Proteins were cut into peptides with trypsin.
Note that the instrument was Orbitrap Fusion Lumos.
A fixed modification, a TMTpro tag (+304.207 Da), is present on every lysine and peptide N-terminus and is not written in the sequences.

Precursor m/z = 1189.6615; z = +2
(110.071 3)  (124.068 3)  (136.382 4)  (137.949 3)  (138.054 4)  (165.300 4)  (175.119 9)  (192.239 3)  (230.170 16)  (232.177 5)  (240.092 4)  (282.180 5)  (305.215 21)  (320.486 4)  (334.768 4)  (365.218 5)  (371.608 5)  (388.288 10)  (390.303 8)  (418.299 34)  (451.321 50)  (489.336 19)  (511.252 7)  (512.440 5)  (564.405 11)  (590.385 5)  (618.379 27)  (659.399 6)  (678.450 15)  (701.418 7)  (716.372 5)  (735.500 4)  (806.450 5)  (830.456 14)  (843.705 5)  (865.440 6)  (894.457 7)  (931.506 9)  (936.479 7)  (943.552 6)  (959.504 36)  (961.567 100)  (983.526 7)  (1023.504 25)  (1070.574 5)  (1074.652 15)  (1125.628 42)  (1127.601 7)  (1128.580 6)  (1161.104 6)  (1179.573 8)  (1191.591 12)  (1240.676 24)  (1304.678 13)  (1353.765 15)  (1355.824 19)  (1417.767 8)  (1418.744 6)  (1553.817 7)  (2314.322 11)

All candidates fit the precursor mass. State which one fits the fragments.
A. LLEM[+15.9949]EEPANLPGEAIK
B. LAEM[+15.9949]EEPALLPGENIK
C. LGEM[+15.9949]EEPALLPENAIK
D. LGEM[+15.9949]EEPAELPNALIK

B, i.e. LAEM[+15.9949]EEPALLPGENIK. In terms of matched b and y ions, the counts are 3 for A, 14 for B, 3 for C and 3 for D.

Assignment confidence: confident, 99%
Ions assigned: {"y1": 451.32, "y2": 564.41, "y3": 678.45, "y6": 961.57, "y7": 1074.65, "y10": 1355.82, "b1": 418.30, "b2": 489.34, "b3": 618.38, "b5": 894.46, "b6": 1023.50, "b8": 1191.59, "b9": 1304.68, "b10": 1417.77, "y6-H2O": 943.55, "b4-CH4SO": 701.42, "b5-CH4SO": 830.46, "b6-CH4SO": 959.50, "b9-CH4SO": 1240.68, "b10-CH4SO": 1353.77, "b12-H2O": 1553.82, "a1": 390.30, "a3": 590.39, "internal PAL": 282.18, "internal PGENI": 511.25, "whole tag": 305.22}